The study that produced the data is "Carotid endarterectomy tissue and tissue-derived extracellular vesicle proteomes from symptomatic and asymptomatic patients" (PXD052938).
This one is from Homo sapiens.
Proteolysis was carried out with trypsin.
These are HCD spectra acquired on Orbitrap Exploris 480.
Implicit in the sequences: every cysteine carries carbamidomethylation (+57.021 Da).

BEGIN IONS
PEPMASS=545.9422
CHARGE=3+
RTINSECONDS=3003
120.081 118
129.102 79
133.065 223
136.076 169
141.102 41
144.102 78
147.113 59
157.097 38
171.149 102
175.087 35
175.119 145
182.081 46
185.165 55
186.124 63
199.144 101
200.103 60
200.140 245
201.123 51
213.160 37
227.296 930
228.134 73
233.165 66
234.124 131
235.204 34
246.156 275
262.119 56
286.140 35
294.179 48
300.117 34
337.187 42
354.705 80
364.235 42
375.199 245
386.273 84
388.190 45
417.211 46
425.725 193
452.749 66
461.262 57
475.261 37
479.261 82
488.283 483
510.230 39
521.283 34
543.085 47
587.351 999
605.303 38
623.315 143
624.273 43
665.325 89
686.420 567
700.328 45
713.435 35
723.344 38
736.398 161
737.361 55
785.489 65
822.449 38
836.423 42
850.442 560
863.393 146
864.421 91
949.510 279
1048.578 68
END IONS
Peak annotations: 200.140 is y2-H2O; 375.199 is b3; 234.124 is a2; 120.081 is imm(F); 864.421 is y8; 665.325 is y6; 479.261 is y4; 129.102 is y1-H2O; 147.113 is y1; 262.119 is b2; 201.123 is y2-NH3; 388.190 is y7-H2O 2+
Candidate sequences:
1) NFINSPVAQADW[+3.9949]AAK | uncertain